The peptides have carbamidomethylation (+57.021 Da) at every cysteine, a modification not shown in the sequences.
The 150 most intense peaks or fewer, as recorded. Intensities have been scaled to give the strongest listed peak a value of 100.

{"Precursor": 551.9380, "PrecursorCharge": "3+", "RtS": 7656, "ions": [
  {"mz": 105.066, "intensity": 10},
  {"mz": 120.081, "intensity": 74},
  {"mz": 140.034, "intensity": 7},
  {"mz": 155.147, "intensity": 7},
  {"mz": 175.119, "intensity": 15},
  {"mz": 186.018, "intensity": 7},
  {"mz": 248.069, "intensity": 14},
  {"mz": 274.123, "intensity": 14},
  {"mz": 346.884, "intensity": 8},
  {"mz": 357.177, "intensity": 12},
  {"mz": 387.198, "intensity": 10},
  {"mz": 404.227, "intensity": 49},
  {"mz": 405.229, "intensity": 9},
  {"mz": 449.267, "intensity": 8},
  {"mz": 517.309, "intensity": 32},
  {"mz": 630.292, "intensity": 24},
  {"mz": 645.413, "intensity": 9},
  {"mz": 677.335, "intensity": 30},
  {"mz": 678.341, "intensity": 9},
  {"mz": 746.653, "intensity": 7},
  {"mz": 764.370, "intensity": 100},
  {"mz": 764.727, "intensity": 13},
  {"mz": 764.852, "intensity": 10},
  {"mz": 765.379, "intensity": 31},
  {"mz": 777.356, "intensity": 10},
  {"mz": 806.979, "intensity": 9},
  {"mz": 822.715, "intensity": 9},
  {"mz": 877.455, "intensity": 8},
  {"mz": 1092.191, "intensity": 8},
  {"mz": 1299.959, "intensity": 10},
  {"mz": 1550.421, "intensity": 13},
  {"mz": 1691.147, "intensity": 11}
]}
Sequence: LCLQDFISCITQR [very strong]
Mods: only the fixed ones
Elemental formula: C70H116N20O22S2
Precursor mass error: -5.6 ppm
Intensity explained: 73%
Backbone bonds with an ion: 8 of 12
Protein: Protein PML (Pml, Q60953)
Taxon: Mus musculus
Observed mass: 1652.792 Da
Fragment ions: 764.37 [y6] | 120.08 [immonium F] | 404.23 [y3] | 517.31 [y4] | 765.38 [y6 M+1] | 677.34 [y5] | 630.29 [b5] | 175.12 [y1] | 274.12 [b2] | 248.07 [internal-SC] | 357.18 [internal-LQD] | 777.36 [b6] | 678.34 [y5 M+1] | 405.23 [y3 M+1] | 877.46 [y7]

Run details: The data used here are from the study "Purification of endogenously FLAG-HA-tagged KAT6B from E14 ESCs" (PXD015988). Sample: Mus musculus. The sample: strain: E14 embryonic stem cells; material: nuclear extract; genotype: endogenous N-terminal FLAG-HA-tagged Kat6b; treatment: FLAG affinity purification, bait KAT6B; extract: anti-FLAG pull-down eluate, in-gel trypsin digest. The peptides come from proteins digested with trypsin. Instrument: Orbitrap Fusion Lumos; fragmentation: HCD.